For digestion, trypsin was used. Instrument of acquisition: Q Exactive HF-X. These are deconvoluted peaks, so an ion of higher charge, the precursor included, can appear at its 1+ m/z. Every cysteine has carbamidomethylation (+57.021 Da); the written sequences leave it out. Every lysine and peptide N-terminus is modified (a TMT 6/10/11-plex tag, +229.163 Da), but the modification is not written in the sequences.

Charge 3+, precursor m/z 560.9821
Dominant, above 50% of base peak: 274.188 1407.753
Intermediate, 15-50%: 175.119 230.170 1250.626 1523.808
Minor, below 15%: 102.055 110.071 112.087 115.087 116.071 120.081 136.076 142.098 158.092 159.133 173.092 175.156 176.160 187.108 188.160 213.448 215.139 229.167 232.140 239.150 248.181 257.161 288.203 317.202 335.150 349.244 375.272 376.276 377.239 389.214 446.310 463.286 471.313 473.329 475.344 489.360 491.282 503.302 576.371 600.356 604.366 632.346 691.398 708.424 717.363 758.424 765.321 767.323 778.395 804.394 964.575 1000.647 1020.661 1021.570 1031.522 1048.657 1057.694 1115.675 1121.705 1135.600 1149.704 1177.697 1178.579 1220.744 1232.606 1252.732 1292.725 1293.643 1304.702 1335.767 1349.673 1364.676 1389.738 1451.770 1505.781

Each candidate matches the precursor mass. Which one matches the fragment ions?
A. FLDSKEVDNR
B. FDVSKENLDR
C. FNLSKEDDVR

Option C, FNLSKEDDVR.

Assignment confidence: 99%
Fragment ions: 175.119: y(1)+ | 274.188: y(2)+ | 389.214: y(3)+ | 1304.702: y(9)+ | 377.239: b(1)+ | 491.282: b(2)+ | 604.366: b(3)+ | 691.398: b(4)+ | 1048.657: b(5)+ | 1177.697: b(6)+ | 1292.725: b(7)+ | 1407.753: b(8)+ | 158.092: y(1)-NH3+ | 257.161: y(2)-NH3+ | 1389.738: b(8)-H2O+ | 349.244: a(1)+ | 463.286: a(2)+ | 576.371: a(3)+ | 1020.661: a(5)+ | 1149.704: a(6)+ | 717.363: internal-KEDD | 102.055: imm(E) | 112.087: imm(R-NH3) | 120.081: imm(F) | 230.170: whole tag